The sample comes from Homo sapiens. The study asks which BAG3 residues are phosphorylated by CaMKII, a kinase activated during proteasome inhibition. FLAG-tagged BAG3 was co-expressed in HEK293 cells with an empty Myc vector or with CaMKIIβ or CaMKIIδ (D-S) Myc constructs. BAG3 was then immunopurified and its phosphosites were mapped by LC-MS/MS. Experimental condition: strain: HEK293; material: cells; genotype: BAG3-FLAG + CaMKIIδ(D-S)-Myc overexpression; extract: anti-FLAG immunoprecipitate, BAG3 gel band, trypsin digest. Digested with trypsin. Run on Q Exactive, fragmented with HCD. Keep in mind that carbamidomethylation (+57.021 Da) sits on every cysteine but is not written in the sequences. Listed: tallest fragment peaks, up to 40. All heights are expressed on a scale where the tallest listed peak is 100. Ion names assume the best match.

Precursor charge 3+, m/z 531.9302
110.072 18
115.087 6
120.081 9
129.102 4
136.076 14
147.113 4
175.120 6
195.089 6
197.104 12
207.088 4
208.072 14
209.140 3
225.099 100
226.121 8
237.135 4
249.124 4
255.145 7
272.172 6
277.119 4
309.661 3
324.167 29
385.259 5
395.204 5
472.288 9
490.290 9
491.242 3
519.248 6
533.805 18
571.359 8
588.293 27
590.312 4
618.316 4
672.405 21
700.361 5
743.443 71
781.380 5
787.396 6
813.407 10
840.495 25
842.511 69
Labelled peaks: y1 +R = 175.120, y4 +GMQ = 491.242, y5 +P = 588.293, y7 +PQ = 813.407, b4 = 519.248, b5 +V = 618.316, b5++ = 309.661, b6 +Y = 781.380, imm. H = 110.072, imm. F = 120.081, imm. Y = 136.076
Peptide call: HPFHVYPQPGMQR
Estimated confidence: fairly high
Modified residues: none | Molecular formula: C73H104N22O17S | Theoretical neutral mass: 1592.7671 Da | Intensity explained: 18% | Bond coverage: 6 of 12 | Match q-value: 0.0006 | Protein: BAG family molecular chaperone regulator 3 (BAG3, O95817) | Measured neutral mass: 1592.769 Da | Peptide ends: one end was not made by the enzyme | Order not fixed by the main ion series: H1-H4, P7-Q8, G10-Q12